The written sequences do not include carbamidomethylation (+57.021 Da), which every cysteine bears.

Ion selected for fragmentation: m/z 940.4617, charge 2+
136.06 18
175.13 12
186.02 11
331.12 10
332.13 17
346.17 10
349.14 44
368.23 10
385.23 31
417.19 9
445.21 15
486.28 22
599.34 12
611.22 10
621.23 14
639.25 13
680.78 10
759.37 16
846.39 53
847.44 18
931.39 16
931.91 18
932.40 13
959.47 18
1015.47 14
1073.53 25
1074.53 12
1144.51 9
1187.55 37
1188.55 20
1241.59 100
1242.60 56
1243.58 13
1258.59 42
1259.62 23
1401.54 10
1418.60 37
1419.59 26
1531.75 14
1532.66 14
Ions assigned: y1 175.13; y3 385.23; y4 486.28; y5 599.34; y6 759.37; y7 846.39; y8 959.47; y9 1073.53; y10 1187.55; y11 1258.59; y12 1418.60; y13 1531.75; b2 186.02; b3 349.14; y3-NH3 368.23; y11-NH3 1241.59; y12-NH3 1401.54; b3-H2O 331.12; b3-NH3 332.13; b4-NH3 445.21; precursor-H2O^2 931.39; imm(Y) 136.06; y7 M+1 847.44; y9 M+1 1074.53; y10 M+1 1188.55; y11-NH3 M+1 1242.60; y11 M+1 1259.62; y12 M+1 1419.59; y13 M+1 1532.66
Shortlist:
1. QGYLCANNISCITPIR (confident)
Theoretical neutral mass: 1878.9080 Da
Error: +0.4 ppm
Bonds covered: 13 of 15
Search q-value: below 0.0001
From protein: Carboxysome assembly protein CcmM (Tery_3849, Q10XY3)
Residues: 190-205
Species: Trichodesmium erythraeum
Measured neutral mass: 1878.909 Da
Residues the ladder does not order: Q1-G2, P14-I15

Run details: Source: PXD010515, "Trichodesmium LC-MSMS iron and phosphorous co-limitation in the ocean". Sampled organism(s): Trichodesmium erythraeum IMS101. Experimental condition: strain: IMS101. Digested with trypsin. Acquisition was done on Orbitrap Fusion. Fragments were measured at unit resolution, so match them within 0.5 m/z.